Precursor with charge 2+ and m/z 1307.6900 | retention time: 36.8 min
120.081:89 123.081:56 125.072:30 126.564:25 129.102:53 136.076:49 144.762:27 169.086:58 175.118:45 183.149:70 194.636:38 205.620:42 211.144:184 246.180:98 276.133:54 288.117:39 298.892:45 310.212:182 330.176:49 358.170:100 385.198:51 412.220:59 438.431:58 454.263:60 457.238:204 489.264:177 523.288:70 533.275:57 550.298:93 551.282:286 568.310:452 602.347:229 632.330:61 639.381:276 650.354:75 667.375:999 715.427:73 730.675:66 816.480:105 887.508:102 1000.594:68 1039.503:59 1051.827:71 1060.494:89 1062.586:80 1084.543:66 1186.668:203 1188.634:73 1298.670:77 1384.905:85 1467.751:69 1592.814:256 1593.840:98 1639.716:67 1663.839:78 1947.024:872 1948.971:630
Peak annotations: {"120.081": "imm. F", "129.102": "y1-18", "183.149": "a2", "211.144": "b2", "246.180": "y2", "310.212": "b3", "358.170": "internal VGSN", "454.263": "b5", "489.264": "y5", "550.298": "b6-18", "551.282": "b6-17", "568.310": "b6", "602.347": "y6", "639.381": "a7", "650.354": "b7-17", "667.375": "b7", "715.427": "y7", "816.480": "y8", "887.508": "y9", "1000.594": "y10", "1186.668": "y12", "1298.670": "parent-17^2", "1592.814": "y15", "1947.024": "y18"}
First choice: PLVGSNVPWAFMQGEIATILAGDVK at M+1 0.90
PTMs: none | Elemental formula: C120H189N29O34S | Monoisotopic mass: 2612.3672 Da | Intensity explained: 66% | Order not fixed by the main ion series: P1-L2, G4-S5, P8-A10, F11-Q13, G14-E15, A21-D23, V24-K25

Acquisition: Sample source (organism): Homo sapiens. Conditions of this sample: run type: fraction series; strain: HEK293; material: cells; fraction: 06. Precursor fragmentation: HCD.